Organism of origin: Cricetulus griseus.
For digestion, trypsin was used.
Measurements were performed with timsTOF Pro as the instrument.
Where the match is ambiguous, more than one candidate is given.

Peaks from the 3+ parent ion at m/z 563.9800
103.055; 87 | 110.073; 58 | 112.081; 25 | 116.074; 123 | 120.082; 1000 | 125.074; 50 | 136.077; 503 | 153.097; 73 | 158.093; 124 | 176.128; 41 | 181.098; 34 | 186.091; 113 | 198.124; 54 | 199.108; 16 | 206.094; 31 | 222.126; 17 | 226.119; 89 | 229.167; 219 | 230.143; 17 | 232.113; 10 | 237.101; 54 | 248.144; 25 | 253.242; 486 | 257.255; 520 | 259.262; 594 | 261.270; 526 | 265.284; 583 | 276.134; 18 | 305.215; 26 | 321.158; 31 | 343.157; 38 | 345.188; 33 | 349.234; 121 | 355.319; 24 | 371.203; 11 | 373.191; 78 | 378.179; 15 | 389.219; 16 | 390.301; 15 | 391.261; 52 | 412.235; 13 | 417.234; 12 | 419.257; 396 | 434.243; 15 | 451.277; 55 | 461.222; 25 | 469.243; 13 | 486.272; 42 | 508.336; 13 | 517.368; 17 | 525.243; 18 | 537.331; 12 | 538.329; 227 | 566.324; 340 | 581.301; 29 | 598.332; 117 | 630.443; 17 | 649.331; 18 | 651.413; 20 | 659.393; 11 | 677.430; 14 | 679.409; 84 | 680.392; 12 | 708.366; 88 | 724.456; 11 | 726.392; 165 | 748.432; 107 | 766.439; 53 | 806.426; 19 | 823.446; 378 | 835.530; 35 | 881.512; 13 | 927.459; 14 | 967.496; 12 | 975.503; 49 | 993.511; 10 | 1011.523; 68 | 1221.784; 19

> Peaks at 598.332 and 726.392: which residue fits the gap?
Gap of 128.060 observed, consistent with residue mass 128.059 for glutamine (Q).

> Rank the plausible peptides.
[TMTpro]-NFLSTPQFLYR - 0.99

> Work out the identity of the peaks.
598.332 is y4 | 726.392 is y5 | 823.446 is y6 | 1011.523 is y8 | 419.257 is b1 | 566.324 is b2 | 679.409 is b3 | 766.439 is b4 | 158.093 is y1-NH3 | 321.158 is y2-NH3 | 434.243 is y3-NH3 | 581.301 is y4-NH3 | 993.511 is y8-H2O | 748.432 is b4-H2O | 391.261 is a1 | 538.329 is a2 | 651.413 is a3 | 181.098 is TP-H2O internal | 198.124 is PQ-CO internal | 199.108 is TP internal | 226.119 is PQ internal | 276.134 is QF internal | 389.219 is QFL internal | 486.272 is PQFL internal | 649.331 is PQFLY internal | 120.082 is Imm-F | 136.077 is Imm-Y | 305.215 is cleaved tag

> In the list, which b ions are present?
b1, b2, b3 and b4.

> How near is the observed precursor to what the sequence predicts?
The calculated m/z comes out at 563.9810, for an error of -1.7 ppm.

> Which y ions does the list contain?
y4, y5, y6 and y8.